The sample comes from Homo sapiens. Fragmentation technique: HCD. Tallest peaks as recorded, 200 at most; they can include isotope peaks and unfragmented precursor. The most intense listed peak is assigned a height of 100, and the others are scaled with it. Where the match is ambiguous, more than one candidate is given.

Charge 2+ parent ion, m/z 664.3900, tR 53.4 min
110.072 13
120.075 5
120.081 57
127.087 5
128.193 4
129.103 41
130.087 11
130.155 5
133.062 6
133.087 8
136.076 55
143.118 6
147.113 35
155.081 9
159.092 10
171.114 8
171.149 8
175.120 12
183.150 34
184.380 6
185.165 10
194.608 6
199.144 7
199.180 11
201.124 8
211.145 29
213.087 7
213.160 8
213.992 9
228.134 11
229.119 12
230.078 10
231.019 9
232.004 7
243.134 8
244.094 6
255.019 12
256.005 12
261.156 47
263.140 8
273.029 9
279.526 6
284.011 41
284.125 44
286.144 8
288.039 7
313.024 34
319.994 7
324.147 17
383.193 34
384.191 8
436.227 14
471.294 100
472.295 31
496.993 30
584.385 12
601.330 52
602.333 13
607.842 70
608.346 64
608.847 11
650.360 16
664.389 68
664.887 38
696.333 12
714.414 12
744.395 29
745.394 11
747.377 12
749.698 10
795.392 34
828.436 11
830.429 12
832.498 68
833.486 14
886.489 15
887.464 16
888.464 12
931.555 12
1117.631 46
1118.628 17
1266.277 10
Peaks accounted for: 147.113 y1 +K, 261.156 y2 +N, 471.294 y4 +PL, 584.385 y5 +L, 832.498 y7 +TF, 931.555 y8 +V, 1117.631 y10 +GE, 607.842 y11^2+ +P, 211.145 b2 +LP, 744.395 b7, 129.103 y1-H2O, 130.087 y1-NH3, 714.414 y6-NH3, 183.150 a2, 664.389 parent^2+, 127.087 internal PG-CO, 155.081 internal PG, 201.124 internal VT, 228.134 internal LN, 229.119 internal EV, 284.125 internal PGE, 383.193 internal PGEV, 120.081 immonium F, 472.295 y4 13C, 608.346 y11^2+ 13C, 608.847 y11^2+ 13C2, 664.887 parent^2+ 13C, 745.394 b7 13C, 1118.628 y10 13C
Proposed sequence: LPGEVTFLPLNK, 0.90
Modified residues: none | Precursor error: +8.1 ppm | Backbone bonds with an ion: 8 of 11 | Taxon: Homo sapiens | Order not fixed by the main ion series: G3-E4, T6-F7, P9-L10